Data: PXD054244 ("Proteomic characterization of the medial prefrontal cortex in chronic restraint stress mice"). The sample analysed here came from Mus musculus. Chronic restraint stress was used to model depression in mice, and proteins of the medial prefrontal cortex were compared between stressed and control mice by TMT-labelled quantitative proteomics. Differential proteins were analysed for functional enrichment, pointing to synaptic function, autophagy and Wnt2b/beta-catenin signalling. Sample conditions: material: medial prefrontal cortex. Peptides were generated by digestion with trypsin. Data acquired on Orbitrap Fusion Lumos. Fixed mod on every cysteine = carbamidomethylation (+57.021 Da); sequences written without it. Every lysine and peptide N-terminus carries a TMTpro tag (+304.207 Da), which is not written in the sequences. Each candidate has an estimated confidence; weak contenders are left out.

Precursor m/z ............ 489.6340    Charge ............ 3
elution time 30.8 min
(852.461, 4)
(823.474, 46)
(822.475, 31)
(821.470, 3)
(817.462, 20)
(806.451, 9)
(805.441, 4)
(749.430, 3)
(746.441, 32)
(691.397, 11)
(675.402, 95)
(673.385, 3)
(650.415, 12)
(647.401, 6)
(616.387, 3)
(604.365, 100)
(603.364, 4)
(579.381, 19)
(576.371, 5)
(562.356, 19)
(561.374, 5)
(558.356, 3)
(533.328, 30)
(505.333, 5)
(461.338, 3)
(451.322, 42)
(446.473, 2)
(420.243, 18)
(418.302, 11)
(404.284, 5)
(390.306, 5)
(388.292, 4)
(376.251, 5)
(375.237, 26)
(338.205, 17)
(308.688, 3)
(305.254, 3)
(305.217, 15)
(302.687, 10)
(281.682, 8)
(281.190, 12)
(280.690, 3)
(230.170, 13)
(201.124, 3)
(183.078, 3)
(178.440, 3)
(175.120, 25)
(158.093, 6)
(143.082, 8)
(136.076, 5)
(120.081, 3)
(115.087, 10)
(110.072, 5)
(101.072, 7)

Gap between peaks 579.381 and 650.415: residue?
The residue matching the gap of 71.034 is alanine (A), residue mass 71.037.

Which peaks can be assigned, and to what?
m/z 451.32: y1 +K
m/z 579.38: y2 +Q
m/z 650.42: y3 +A
m/z 420.24: b1 +D
m/z 533.33: b2 +L
m/z 604.37: b3 +A
m/z 675.40: b4 +A
m/z 746.44: b5 +A
m/z 561.37: y2-18
m/z 562.36: y2-17
m/z 281.68: y2-17^2+
m/z 505.33: a2
m/z 576.37: a3
m/z 115.09: int AA-28
m/z 143.08: int AA
m/z 101.07: imm Q
m/z 305.22: cleaved tag

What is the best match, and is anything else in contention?
1. DLAAAAAQK: 99%